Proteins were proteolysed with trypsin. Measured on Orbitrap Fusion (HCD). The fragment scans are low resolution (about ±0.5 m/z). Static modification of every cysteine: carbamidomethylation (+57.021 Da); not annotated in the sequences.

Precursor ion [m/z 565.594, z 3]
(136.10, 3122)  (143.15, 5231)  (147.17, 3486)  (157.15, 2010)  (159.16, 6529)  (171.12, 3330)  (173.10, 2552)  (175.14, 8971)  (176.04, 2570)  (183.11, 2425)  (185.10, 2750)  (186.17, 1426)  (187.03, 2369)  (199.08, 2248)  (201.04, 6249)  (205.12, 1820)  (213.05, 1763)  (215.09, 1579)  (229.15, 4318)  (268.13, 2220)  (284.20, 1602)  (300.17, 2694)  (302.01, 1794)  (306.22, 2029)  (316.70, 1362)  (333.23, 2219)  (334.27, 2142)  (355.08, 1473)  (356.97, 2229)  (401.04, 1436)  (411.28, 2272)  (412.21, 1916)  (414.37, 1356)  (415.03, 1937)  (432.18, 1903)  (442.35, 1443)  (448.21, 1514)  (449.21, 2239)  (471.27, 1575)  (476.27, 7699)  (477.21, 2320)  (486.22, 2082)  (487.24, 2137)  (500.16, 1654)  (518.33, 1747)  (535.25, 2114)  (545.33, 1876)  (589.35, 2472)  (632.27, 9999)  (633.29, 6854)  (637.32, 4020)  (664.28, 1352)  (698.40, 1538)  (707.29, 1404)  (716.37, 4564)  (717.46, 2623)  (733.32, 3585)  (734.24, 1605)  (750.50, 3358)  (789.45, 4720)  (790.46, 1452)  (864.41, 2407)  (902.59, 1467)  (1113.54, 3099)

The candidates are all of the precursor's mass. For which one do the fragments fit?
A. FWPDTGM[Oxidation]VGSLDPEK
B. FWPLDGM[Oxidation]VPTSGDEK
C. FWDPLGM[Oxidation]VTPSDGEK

C, that is, FWDPLGM[Oxidation]VTPSDGEK.

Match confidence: very strong, 99%
Annotation: 147.17 (y1) | 333.23 (y3) | 448.21 (y4) | 535.25 (y5) | 268.13 (y5++) | 632.27 (y6) | 316.70 (y6++) | 733.32 (y7) | 449.21 (b3) | 716.37 (b6) | 432.18 (b7++) | 698.40 (b6-H2O) | 306.22 (a2) | 159.16 (imm. W) | 717.46 (b6 M+1) | 734.24 (y7 M+1)